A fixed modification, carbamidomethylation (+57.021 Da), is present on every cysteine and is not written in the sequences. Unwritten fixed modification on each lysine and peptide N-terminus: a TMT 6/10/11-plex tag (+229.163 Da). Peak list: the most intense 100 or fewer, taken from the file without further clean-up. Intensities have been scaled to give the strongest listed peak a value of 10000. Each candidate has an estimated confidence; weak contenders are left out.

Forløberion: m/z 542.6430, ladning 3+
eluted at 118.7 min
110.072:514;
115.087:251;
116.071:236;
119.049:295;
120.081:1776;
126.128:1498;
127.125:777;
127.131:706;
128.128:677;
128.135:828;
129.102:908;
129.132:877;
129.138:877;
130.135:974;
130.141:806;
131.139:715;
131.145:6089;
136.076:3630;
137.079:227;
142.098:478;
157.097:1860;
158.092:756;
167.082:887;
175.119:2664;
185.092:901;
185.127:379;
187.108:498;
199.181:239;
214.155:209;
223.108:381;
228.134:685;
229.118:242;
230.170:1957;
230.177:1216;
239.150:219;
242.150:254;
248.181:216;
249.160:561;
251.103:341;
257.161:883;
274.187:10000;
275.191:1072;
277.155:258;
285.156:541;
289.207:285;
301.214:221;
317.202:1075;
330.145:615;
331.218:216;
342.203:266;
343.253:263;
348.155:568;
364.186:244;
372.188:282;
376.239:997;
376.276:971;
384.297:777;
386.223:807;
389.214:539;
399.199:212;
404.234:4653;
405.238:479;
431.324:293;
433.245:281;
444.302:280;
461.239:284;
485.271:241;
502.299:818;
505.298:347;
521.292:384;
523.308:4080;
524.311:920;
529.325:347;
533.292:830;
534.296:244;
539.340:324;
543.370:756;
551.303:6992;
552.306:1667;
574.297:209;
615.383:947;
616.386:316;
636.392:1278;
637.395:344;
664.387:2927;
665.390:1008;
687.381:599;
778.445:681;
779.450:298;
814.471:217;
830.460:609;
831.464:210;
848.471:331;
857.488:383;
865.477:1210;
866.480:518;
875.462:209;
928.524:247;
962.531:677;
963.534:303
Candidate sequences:
  SSFLPSYIIDVR (confident, 99%)
Modifications: only the fixed ones
Calculated mass: 1624.9027 Da
Precursor mass error: +2.7 ppm
Source protein: Cleavage and polyadenylation specificity factor subunit 1 (CPSF1, Q10570)
Location: 183-194
Organism: Homo sapiens
Residues the ladder does not order: none
Interpreted peaks:
imm(F)	120.081
reporter	126.128
reporter	127.125
reporter	127.131
reporter	128.128
reporter	128.135
reporter	129.132
reporter	129.138
reporter	130.135
reporter	130.141
reporter	131.139
reporter	131.145
imm(Y)	136.076
imm(Y) 13C	137.079
internal PS-CO	157.097
y1-NH3	158.092
internal PS-H2O	167.082
y1	175.119
internal PS	185.092
internal SY-CO	223.108
internal ID	229.118
intact tag	230.170
internal YI-CO	249.160
internal SY	251.103
y2-NH3	257.161
y2	274.187
y2 13C	275.191
internal YI	277.155
a1	289.207
b1	317.202
internal PSY-H2O	330.145
internal IID	342.203
internal PSY	348.155
internal SYI	364.186
y3-NH3	372.188
a2	376.239
b2-H2O	386.223
y3	389.214
b2	404.234
b2 13C	405.238
y7++	433.245
internal LPSY	461.239
y4-NH3	485.271
y4	502.299
a3	523.308
a3 13C	524.311
b3-H2O	533.292
b3-H2O 13C	534.296
b3	551.303
b3 13C	552.306
y5	615.383
y5 13C	616.386
a4	636.392
a4 13C	637.395
b4	664.387
b4 13C	665.390
y6	778.445
y6 13C	779.450
b6-H2O	830.460
b6-H2O 13C	831.464
b6	848.471
y7	865.477
y7 13C	866.480
y8	962.531
y8 13C	963.534

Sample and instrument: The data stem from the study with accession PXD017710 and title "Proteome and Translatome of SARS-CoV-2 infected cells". The sample analysed here came from Homo sapiens. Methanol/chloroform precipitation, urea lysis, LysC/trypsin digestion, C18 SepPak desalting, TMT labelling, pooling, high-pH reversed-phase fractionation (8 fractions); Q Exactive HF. Conditions of this sample: run type: fraction series; material: cells; fraction: 6. Proteins were proteolysed with trypsin. Run on Q Exactive HF, fragmented with HCD.